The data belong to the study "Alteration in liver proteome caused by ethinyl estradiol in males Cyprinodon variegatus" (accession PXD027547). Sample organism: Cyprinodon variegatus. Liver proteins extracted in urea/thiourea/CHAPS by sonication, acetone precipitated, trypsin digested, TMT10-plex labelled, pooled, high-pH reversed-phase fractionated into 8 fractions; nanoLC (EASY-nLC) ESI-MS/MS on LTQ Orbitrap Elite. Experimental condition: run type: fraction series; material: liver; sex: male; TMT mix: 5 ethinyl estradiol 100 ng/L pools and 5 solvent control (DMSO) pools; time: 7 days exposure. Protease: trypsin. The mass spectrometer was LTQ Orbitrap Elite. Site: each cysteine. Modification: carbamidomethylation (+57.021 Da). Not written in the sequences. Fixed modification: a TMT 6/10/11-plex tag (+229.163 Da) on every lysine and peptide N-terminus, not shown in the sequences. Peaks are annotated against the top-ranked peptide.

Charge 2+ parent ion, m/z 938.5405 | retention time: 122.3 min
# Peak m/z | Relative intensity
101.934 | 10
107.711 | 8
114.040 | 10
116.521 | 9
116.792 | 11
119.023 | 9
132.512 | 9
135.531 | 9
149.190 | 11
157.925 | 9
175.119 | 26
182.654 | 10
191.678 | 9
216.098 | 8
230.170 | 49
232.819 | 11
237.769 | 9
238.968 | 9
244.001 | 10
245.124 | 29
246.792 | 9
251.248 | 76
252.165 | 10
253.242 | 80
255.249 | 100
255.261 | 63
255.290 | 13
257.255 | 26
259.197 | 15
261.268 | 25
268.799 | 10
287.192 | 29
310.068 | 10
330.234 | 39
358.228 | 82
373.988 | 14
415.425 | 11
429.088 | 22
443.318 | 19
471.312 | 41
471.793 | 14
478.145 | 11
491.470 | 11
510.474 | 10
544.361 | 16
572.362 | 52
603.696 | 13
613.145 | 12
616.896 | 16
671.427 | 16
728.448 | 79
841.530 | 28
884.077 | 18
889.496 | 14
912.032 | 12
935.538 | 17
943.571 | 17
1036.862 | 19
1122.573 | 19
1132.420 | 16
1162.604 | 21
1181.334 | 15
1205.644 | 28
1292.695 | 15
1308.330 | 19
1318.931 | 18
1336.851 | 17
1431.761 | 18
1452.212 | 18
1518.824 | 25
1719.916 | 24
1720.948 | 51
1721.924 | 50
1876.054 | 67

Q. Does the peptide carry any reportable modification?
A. No, nothing to report.

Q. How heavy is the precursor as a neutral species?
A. It comes to 1875.066 Da, via (m/z − 1.00728) × 2.

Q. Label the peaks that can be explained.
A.
- y1, 175.12
- y12, 1205.64
- b1, 287.19
- b2, 358.23
- b3, 471.31
- b4, 572.36
- b5, 671.43
- b6, 728.45
- b7, 841.53
- y2-NH3, 245.12
- a1, 259.20
- a2, 330.23
- a3, 443.32
- a4, 544.36
- p, 1876.05
- cleaved tag, 230.17

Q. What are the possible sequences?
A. GALTVGITNTVGSTISR (0.99)

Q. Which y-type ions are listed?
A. y1 and y12.

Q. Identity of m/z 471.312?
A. m/z 471.312 is assigned as b3, that is, the first 3 residues (GAL), charge 1+.

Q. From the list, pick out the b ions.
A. b1, b2, b3, b4, b5, b6 and b7.

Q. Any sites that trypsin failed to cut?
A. There are none.